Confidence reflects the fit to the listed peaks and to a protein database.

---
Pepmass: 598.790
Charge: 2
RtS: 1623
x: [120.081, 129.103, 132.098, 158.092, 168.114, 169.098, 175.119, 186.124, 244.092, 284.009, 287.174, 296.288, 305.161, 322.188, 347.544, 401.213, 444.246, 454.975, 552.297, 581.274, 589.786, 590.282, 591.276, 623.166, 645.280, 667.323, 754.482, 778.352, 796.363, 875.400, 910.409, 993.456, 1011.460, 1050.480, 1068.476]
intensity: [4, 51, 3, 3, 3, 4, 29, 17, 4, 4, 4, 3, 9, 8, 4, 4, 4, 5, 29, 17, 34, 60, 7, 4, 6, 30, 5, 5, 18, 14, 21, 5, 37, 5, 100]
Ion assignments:
| m/z | ion |
|---|---|
| 175.12 | y1 +R |
| 322.19 | y2 +F |
| 552.30 | y4 +MV |
| 667.32 | y5 +D |
| 796.36 | y6 +E |
| 910.41 | y7 +N |
| 1011.46 | y8 +T |
| 1068.48 | y9 +G |
| 186.12 | b2 +KG |
| 287.17 | b3 +T |
| 401.21 | b4 +N |
| 645.28 | b6 +ED |
| 875.40 | b8 +MV |
| 158.09 | y1-NH3 |
| 305.16 | y2-NH3 |
| 778.35 | y6-H2O |
| 993.46 | y8-H2O |
| 1050.48 | y9-H2O |
| 168.11 | b2-H2O |
| 169.10 | b2-NH3 |
| 589.79 | precursor-H2O²⁺ |
| 590.28 | precursor-NH3²⁺ |
| 244.09 | internal NE |
| 120.08 | immonium F |
What it could be: {"KGTNEDMVFR": "99%"}
Elemental formula: C50H81N15O17S | Calculated monoisotopic mass: 1195.5656 Da | Intensity explained: 81% | Protein match: EGF-like repeat and discoidin I-like domain-containing protein 3 (EDIL3, O43854) | Precursor neutral mass: 1195.565 Da | Stretches of unproven order: M7-V8

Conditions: The sample analysed here came from Homo sapiens. Precursors were fragmented using HCD.